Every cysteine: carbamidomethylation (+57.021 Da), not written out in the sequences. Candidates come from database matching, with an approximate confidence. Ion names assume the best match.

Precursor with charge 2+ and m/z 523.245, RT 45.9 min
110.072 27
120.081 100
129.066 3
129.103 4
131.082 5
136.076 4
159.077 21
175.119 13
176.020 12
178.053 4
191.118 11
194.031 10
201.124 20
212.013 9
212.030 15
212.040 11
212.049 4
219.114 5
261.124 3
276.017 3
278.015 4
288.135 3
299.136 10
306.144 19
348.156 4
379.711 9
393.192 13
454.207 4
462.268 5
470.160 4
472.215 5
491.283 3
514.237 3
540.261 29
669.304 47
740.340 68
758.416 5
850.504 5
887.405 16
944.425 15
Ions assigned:
y1 +R: 175.119
y3 +SM: 393.192
y4 +F: 540.261
y5 +E: 669.304
y6 +A: 740.340
y7 +F: 887.405
y8 +G: 944.425
b2 +TG: 159.077
b3 +F: 306.144
b3-H2O: 288.135
a2: 131.082
p-H2O^2: 514.237
int. FA-CO: 191.118
int. FA: 219.114
int. FAE: 348.156
F immonium: 120.081
Candidate: TGFAEFSMR (99%)
Modified residues: none
Molecular formula: C46H68N12O14S
Share of listed intensity explained: 67%
From protein: Coiled-coil and C2 domain-containing protein 2A (CC2D2A, Q9P2K1)
Protein's organism: Homo sapiens
Precursor neutral mass: 1044.475 Da

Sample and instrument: The sample was taken from Homo sapiens. Recorded for this sample: strain: U2OS; material: cells; method: Q Exactive HF; fraction: F4. Protease: trypsin. Fragmentation by HCD.